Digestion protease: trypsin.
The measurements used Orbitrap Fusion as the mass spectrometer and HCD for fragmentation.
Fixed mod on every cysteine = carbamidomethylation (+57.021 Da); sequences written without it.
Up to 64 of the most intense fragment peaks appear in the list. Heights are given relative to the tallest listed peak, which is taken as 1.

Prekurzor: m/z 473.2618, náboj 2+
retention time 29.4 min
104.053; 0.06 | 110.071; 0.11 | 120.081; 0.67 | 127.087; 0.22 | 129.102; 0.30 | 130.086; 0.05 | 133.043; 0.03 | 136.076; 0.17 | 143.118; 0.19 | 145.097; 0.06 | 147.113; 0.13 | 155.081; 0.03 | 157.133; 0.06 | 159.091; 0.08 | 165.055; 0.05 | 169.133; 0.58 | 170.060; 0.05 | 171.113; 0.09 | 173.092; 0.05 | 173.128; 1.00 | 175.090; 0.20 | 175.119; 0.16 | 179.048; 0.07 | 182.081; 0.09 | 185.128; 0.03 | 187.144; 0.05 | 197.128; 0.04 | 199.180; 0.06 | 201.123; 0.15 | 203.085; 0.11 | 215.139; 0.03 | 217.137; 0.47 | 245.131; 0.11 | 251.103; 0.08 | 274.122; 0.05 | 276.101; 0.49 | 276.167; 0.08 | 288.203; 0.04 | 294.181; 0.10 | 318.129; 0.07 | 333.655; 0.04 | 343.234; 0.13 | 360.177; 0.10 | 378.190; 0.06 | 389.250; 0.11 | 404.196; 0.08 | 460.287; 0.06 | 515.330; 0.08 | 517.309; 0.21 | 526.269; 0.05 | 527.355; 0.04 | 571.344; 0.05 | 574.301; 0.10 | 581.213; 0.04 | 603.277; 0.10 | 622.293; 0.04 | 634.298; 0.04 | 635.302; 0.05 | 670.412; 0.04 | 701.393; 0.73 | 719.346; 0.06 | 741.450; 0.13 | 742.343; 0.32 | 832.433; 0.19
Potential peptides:
#1 LMGEQVLR (99%)
Mods: none | Formula: C40H72N12O12S | Calculated monoisotopic mass: 944.5113 Da | Intensity explained: 20% | Backbone bonds with an ion: 5 of 7 | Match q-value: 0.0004 | Measured neutral mass: 944.509 Da
Explained peaks: 104.05 = immonium M | 175.12 = y1 | 217.14 = a2 | 245.13 = b2 | 288.20 = y2 | 515.33 = y4 | 701.39 = y6 | 832.43 = y7
Likely co-fragmented peptide: AMAVIDPVK (2+, m/z 472.27): 147.11 = y1 | 203.09 = b2 | 274.12 = b3 | 343.23 = y3 | 571.34 = y5 | 670.41 = y6 | 741.45 = y7